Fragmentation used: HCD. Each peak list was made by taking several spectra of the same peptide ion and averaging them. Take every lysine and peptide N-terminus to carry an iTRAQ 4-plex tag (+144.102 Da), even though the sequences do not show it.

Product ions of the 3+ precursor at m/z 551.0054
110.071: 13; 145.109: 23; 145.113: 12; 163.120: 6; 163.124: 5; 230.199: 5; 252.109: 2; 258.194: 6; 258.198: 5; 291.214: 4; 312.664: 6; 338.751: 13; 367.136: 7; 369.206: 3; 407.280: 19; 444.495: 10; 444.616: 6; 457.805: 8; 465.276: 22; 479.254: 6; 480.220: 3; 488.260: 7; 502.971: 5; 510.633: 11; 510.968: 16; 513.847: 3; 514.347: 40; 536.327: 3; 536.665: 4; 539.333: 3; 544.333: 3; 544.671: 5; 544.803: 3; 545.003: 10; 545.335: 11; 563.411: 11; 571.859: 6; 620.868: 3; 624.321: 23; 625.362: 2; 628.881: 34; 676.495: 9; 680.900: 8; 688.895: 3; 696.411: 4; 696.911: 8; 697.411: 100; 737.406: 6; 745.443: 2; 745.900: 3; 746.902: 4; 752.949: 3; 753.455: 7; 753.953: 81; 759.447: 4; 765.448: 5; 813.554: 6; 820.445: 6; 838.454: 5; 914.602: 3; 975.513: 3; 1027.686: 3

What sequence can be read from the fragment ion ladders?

Precursor at m/z 551.0054 and 3+, hence neutral mass 1649.994 Da.

y series, read from the C-terminus, starting from water plus a proton (19.018):
y1 291.214: +272.196 = K(+144.10)
y2 563.411: +272.197 = K(+144.10)
y3 676.495: +113.084 = L/I
y4 813.554: +137.059 = H
y5 914.602: +101.048 = T
y6 1027.686: +113.084 = L/I
The last y ion falls 623.32 short of MH+, which corresponds to an unassigned stretch

b-ion ladder, read starting at the N-terminus, from a single proton (1.007):
b1 258.194: +257.187 = L/I with the terminal +144.10
b 624.321: +366.127 = an unassigned stretch
b 737.406: +113.085 = L/I
b 838.454: +101.048 = T
b 975.513: +137.059 = H
The whole peptide (MH+ - H2O) lies 657.48 above the last b ion, matching an unassigned stretch

Combined: L{366.127}LTHLKK. These steps give only the mass of each gap. L = Leu or Ile.

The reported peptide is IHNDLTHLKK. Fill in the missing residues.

- HND: calculated 366.129, observed 366.127
Whole peptide: calculated 1649.994 Da, measured 1649.994.

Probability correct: 99%
Marked peaks:
* 110.071 = Imm-H
* 145.109 = intact tag
* 230.199 = a1
* 252.109 = internal HN
* 258.194 = b1
* 291.214 = y1
* 312.664 = b4++
* 338.751 = y3++
* 367.136 = internal HND
* 369.206 = b5++
* 407.280 = y4++
* 457.805 = y5++
* 465.276 = y9+++
* 479.254 = b7-H2O++
* 480.220 = internal HNDL
* 488.260 = b7++
* 514.347 = y6++
* 544.803 = b8++
* 545.003 = prec-H2O+++
* 545.335 = prec-NH3+++
* 563.411 = y2
* 571.859 = y7++
* 624.321 = b4
* 628.881 = y8++
* 676.495 = y3
* 680.900 = b9++
* 688.895 = y9-NH3++
* 697.411 = y9++
* 737.406 = b5
* 813.554 = y4
* 820.445 = b6-H2O
* 838.454 = b6
* 914.602 = y5
* 975.513 = b7
* 1027.686 = y6